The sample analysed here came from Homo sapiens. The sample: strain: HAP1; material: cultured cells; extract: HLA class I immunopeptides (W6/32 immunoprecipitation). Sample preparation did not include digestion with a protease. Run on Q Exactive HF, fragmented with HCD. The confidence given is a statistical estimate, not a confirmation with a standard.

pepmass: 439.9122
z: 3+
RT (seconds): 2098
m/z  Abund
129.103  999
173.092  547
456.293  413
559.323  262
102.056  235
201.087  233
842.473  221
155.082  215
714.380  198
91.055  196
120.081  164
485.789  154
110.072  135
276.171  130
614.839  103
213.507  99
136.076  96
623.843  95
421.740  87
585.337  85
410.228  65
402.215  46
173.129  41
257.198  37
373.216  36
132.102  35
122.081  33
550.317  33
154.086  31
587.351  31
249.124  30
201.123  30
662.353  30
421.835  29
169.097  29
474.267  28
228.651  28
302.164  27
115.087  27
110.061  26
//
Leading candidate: AEFKKEEPRAL
Match confidence: 99%
PTMs: none
Chemical formula: C59H96N16O18
Theoretical neutral mass: 1316.7089 Da
Organism: Homo sapiens
Precursor neutral mass: 1316.715 Da
Interpreted peaks:
102.056 imm(E)
120.081 imm(F)
132.102 y(1)
173.092 a(2)
201.087 b(2)
228.651 y(4)++
257.198 int(KK)
276.171 int(FK)
373.216 y(9)+++
421.740 y(7)++
456.293 y(4)
485.789 y(8)++
550.317 y(9)-H2O++
559.323 y(9)++
585.337 y(5)
614.839 y(10)-H2O++
623.843 y(10)++
714.380 y(6)
842.473 y(7)